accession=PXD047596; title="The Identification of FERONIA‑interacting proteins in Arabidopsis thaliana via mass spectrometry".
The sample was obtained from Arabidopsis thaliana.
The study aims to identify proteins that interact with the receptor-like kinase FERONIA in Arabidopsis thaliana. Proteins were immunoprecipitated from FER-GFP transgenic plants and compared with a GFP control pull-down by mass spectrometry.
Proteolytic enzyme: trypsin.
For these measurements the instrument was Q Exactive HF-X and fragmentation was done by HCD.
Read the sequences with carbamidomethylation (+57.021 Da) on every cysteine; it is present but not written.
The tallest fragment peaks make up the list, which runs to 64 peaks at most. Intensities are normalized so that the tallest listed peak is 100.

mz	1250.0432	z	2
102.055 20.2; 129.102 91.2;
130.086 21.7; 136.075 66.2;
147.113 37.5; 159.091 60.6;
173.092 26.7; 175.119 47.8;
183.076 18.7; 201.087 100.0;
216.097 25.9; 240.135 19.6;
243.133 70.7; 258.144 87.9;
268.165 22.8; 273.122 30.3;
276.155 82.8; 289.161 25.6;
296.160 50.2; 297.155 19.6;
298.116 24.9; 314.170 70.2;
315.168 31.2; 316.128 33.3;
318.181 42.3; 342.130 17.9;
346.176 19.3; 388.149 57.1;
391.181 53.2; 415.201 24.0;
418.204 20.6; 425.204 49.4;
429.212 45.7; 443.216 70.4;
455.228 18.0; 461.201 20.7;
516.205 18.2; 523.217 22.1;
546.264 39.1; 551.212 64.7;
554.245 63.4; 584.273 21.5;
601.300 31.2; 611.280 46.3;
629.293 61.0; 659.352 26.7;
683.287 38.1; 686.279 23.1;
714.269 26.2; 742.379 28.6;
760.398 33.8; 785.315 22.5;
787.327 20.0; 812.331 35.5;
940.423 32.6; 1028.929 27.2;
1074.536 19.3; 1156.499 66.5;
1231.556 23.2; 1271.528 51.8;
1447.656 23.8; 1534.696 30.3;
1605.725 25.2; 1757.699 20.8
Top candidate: EALEWLDENQN[+0.9840]SEKEEYDEK
Match probability: 98%
Elemental formula: C106H155N25O45; Calculated monoisotopic mass: 2498.0609 Da; Precursor error: +4.4 ppm; Intensity explained: 64%; Bonds covered: 14 of 19; Observed mass: 2498.072 Da
Fragment assignments: 147.113 is y1 +K | 276.155 is y2 +E | 391.181 is y3 +D | 554.245 is y4 +Y | 683.287 is y5 +E | 812.331 is y6 +E | 940.423 is y7 +K | 1156.499 is y9 +SE | 1271.528 is y10 +N[+0.9840] | 1757.699 is y14 | 1028.929 is y16(2+) +WL | 201.087 is b2 +EA | 314.170 is b3 +L | 443.216 is b4 +E | 629.293 is b5 +W | 742.379 is b6 +L | 129.102 is y1-18 | 130.086 is y1-17 | 258.144 is y2-18 | 183.076 is b2-18 | 296.160 is b3-18 | 425.204 is b4-18 | 611.280 is b5-18 | 102.055 is a1 | 173.092 is a2 | 601.300 is a5 | 243.133 is LE internal | 298.116 is EW-18 internal | 316.128 is EW internal | 429.212 is LEW internal | 136.075 is Imm-Y | 159.091 is Imm-W